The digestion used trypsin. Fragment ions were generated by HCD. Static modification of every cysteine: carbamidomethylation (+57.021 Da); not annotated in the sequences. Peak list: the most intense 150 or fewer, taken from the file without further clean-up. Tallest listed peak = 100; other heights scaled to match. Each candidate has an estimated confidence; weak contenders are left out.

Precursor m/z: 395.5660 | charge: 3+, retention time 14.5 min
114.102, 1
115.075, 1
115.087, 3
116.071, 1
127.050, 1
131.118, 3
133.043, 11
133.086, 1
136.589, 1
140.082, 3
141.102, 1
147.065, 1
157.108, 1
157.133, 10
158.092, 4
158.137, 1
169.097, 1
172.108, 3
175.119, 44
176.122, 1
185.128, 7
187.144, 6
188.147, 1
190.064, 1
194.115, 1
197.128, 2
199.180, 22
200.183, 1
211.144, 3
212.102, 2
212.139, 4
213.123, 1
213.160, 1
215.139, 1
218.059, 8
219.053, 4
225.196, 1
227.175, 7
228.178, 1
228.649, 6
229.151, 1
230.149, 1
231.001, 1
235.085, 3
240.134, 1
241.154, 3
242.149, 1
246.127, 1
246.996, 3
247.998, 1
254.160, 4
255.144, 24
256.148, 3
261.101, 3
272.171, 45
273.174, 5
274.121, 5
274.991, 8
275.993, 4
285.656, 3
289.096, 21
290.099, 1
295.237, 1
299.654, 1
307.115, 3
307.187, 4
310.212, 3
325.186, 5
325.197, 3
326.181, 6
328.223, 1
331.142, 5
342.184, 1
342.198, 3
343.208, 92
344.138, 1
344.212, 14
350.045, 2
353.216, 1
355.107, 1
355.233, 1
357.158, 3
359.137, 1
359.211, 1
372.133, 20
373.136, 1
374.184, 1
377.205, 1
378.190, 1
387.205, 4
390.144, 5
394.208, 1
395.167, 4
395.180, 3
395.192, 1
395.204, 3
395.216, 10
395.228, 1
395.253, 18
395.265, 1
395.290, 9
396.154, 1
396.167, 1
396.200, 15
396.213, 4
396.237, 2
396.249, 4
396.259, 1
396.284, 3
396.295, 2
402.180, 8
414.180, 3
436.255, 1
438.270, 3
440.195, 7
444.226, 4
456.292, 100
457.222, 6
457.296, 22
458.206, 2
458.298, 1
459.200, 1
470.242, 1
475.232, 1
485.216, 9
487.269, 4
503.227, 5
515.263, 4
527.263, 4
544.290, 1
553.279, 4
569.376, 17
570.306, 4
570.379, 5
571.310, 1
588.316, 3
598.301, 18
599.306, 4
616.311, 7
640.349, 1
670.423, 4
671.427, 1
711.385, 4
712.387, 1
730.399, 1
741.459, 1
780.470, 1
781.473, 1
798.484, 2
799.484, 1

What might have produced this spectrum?
1) LLCGATLIAPR, probability 99%

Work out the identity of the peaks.
mz,ion
456.292,y4+
343.208,y3+
272.171,y2+
175.119,y1+
255.144,y2-NH3+
457.296,y4+ 13C
199.180,a2+
289.096,CGA internal
598.301,b6-H2O+
569.376,y5+
344.212,y3+ 13C
133.043,C(cam) immonium
157.133,IA-CO internal
218.059,CG internal
402.180,LCGA internal
227.175,b2+
616.311,b6+
185.128,IA internal
228.649,y4++
326.181,y3-NH3+
187.144,TL-CO internal
274.121,LC internal
570.379,y5+ 13C
273.174,y2+ 13C
390.144,CGAT internal
331.142,LCG internal
387.205,b3+
158.092,y1-NH3+
599.306,b6-H2O+ 13C
487.269,a5+
670.423,y6+
711.385,b7-H2O+
515.263,b5+
444.226,b4+
254.160,y2-H2O+
325.197,y3-H2O+
172.108,y3++
310.212,TLI-H2O internal
256.148,y2-NH3+ 13C
588.316,a6+
197.128,TL-H2O internal
798.484,y8+
458.298,y4+ 13C2
712.387,b7-H2O+ 13C
176.122,y1+ 13C
229.151,y4++ 13C
290.099,CGA internal 13C
671.427,y6+ 13C
215.139,TL internal
328.223,TLI internal
200.183,a2+ 13C
136.589,y2++
780.470,y8-H2O+
141.102,AP-CO internal
359.211,a3+
395.265,LIAP internal
799.484,y8+ 13C
169.097,AP internal
741.459,y7+
190.064,CG-CO internal
158.137,IA-CO internal 13C
228.178,b2+ 13C
188.147,TL-CO internal 13C
246.127,LC-CO internal
157.108,y1-H2O+

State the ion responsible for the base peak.
It is y4+ at m/z 456.292: the last 4 residues (IAPR), charge 1+.

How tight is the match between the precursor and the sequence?
The calculated m/z comes out at 395.5655, for an error of +1.2 ppm.